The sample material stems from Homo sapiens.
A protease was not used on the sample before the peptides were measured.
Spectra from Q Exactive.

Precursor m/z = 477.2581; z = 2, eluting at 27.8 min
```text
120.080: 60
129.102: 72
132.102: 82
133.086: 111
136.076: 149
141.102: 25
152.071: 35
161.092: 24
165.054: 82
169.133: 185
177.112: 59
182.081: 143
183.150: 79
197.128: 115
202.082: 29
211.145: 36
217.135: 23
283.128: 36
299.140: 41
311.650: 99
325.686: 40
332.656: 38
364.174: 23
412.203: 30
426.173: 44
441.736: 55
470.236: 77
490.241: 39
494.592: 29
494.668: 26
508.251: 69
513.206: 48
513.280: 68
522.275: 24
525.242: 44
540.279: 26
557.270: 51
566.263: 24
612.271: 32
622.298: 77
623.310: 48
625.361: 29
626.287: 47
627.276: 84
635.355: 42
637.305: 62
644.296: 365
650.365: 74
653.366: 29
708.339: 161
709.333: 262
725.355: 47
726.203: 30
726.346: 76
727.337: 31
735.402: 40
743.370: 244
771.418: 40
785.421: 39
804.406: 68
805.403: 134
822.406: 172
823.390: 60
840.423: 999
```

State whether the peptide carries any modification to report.
None.

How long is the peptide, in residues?
Number of residues: 9.

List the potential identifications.
IPVSSHNSL (99%)

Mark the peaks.
132.102: y1
169.133: internal PV-CO
183.150: a2
197.128: internal PV
202.082: internal NS
211.145: b2
412.203: y8-NH3^2
426.173: internal SSHN
470.236: y4
508.251: internal PVSSH
557.270: y5
622.298: internal PVSSHN
626.287: y6-H2O
627.276: y6-NH3
644.296: y6
725.355: y7-H2O
726.346: y7-NH3
743.370: y7
804.406: b8-H2O
822.406: b8
823.390: y8-NH3
840.423: y8

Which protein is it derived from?
Myocyte-specific enhancer factor 2C (MEF2C, Q06413), residues 147 to 155.

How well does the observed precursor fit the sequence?
The theoretical m/z is 477.2562, which gives an error of +4.0 ppm.

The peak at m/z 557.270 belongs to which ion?
The peak at m/z 557.270 belongs to y5, i.e. the last 5 residues (SHNSL), charge 1+.

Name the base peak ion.
Peak m/z 840.423 -> y8: the last 8 residues (PVSSHNSL), charge 1+.